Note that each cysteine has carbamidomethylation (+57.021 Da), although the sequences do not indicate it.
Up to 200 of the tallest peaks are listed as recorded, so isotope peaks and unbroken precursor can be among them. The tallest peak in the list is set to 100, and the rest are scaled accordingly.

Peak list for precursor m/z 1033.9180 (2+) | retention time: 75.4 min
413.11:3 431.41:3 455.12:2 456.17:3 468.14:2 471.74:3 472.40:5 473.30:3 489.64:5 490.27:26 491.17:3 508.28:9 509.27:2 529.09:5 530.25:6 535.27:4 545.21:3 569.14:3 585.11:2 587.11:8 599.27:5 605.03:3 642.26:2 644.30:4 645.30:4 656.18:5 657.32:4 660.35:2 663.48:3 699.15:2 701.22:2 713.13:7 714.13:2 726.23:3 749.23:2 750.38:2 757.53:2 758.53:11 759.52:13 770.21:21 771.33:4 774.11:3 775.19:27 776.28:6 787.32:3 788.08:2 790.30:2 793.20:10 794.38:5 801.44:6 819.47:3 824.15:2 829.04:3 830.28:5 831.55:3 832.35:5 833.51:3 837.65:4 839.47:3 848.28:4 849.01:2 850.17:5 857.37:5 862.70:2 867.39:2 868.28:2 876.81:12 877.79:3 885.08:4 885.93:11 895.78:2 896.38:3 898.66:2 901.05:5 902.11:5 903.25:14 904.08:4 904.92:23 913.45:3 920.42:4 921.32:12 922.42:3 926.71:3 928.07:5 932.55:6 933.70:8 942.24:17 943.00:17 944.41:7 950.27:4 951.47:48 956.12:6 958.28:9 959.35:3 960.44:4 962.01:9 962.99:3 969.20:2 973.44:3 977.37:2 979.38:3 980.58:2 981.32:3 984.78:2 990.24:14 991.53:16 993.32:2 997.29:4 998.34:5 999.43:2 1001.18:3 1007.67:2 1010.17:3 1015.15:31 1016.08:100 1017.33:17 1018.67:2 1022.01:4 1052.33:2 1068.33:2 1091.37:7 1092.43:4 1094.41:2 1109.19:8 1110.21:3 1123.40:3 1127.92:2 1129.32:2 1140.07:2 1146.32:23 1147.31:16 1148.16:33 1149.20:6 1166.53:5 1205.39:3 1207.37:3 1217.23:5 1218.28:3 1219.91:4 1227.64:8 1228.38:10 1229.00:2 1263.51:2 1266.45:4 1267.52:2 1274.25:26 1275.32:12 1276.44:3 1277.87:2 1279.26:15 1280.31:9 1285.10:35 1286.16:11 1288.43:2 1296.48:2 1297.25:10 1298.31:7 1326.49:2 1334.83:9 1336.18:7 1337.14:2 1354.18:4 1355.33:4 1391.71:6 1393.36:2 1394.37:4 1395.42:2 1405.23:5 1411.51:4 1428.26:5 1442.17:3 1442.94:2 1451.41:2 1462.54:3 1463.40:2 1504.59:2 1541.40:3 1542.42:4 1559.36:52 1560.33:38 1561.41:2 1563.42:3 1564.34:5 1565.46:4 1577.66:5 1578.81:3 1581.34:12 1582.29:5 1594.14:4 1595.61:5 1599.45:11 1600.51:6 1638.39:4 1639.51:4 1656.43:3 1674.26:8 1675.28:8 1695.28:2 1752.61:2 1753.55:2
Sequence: EEK[Label:13C(6)]DPGMGAMGGMGGGMGGGMF [very high, 99%]
Modifications: a heavy SILAC label on K3
Elemental formula: C76[13C]6H129N23O29S5
Cleavages seen: 14 of 21
Source protein: 60 kDa heat shock protein, mitochondrial (Hspd1, P63038)
Residues: 552-573
Taxon: Mus musculus
Measured neutral mass: 2065.821 Da
Stretches of unproven order: P5-M7, G12-M13, G16-M17
What each peak is:
468.14,y5
490.27,b4-H2O
508.28,b4
509.27,b4 iso1
587.11,b5-H2O
656.18,y7
713.13,y8
714.13,y8 iso1
770.21,y9
771.33,y9 iso1
775.19,b7-H2O
793.20,b7
794.38,b7 iso1
850.17,b8
885.93,b20++
903.25,b9-H2O
904.08,b9-H2O iso1
904.92,y20++
921.32,b9
922.42,b9 iso1
951.47,b21++
958.28,y11
959.35,y11 iso1
1015.15,y12
1052.33,b10
1091.37,b11-H2O
1109.19,b11
1110.21,b11 iso1
1146.32,y13
1147.31,y13 iso1
1148.16,b12-H2O
1217.23,y14
1218.28,y14 iso1
1274.25,y15
1275.32,y15 iso1
1279.26,b13-H2O
1280.31,b13-H2O iso1
1297.25,b13
1298.31,b13 iso1
1394.37,b15-NH3
1395.42,b15-NH3 iso1
1411.51,b15
1559.36,y18
1560.33,y18 iso1
1581.34,b17-H2O
1582.29,b17-H2O iso1
1599.45,b17
1600.51,b17 iso1
1674.26,y19
1675.28,y19 iso1
1752.61,b20-H2O

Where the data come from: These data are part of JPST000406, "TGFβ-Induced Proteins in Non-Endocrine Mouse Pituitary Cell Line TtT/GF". In terms of species, the sample is from Mus musculus. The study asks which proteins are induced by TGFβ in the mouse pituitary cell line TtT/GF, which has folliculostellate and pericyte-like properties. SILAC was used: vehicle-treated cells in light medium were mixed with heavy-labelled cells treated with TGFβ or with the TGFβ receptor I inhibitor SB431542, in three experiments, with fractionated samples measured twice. Experimental condition: strain: TtT/GF; material: cultured cells; silac mix: vehicle (light) and SB431542 TGFβ receptor I inhibitor (heavy); fraction: fraction 1. Protease for the digest: trypsin. Data were collected on LTQ Orbitrap. Low-resolution MS/MS; allow 0.5 m/z on fragment masses.